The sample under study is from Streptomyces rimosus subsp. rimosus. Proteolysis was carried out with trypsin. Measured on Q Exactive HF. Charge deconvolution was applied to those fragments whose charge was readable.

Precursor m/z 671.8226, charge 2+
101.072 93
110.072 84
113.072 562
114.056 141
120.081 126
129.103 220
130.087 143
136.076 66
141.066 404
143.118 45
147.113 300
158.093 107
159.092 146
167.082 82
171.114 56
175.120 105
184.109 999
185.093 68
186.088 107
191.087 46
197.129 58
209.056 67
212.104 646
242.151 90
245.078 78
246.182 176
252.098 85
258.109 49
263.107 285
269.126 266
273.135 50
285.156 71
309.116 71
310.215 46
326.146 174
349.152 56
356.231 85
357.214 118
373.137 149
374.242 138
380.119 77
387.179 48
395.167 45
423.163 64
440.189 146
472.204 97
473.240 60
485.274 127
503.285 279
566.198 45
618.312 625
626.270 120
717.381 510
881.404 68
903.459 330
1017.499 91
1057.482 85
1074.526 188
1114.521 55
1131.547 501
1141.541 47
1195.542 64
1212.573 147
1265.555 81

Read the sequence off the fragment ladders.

Precursor record: m/z 671.8226 | charge 2+ | neutral mass 1341.631 Da.

Start at 19.018 (water plus a proton) and follow the y series from the C-terminus:
y1 147.113: +128.095 = K
y2 246.182: +99.069 = V
y3 374.242: +128.060 = Q
y4 503.285: +129.043 = E
y5 618.312: +115.027 = D
y6 717.381: +99.069 = V
y7 903.459: +186.078 = W
y8 1017.499: +114.040 = N
y9 1074.526: +57.027 = G
y10 1131.547: +57.021 = G
Last y ion to whole peptide (MH+): 211.09 = maybe N + P; order not shown

b series (read from the N-terminus; start 1.007, a proton):
b1 141.066: +140.059 = N with the terminal +26.02
b2 212.104: +71.038 = A
b3 269.126: +57.022 = G
b4 326.146: +57.020 = G
b5 440.189: +114.043 = N
b6 626.270: +186.081 = W

So the match is [+26.0157]-NAGGNWVDEQVK, and its mass works out to 1341.631 Da.

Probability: 85%
Fragment matches: imm Q = 101.072, a(1) = 113.072, y(1)-H2O = 129.103, y(1)-NH3 = 130.087, b(1) = 141.066, y(1) = 147.113, imm W = 159.092, a(2) = 184.109, internal-AGG = 186.088, b(2) = 212.104, internal-DE = 245.078, y(2) = 246.182, b(3)-NH3 = 252.098, internal-EQ = 258.109, b(3) = 269.126, b(4) = 326.146, y(3)-H2O = 356.231, y(3)-NH3 = 357.214, internal-DEQ = 373.137, y(3) = 374.242, b(5)-NH3 = 423.163, b(5) = 440.189, internal-VDEQ = 472.204, y(4)-H2O = 485.274, y(4) = 503.285, y(5) = 618.312, b(6) = 626.270, y(6) = 717.381, y(7) = 903.459, y(8) = 1017.499, y(9) = 1074.526, y(10)-NH3 = 1114.521, y(10) = 1131.547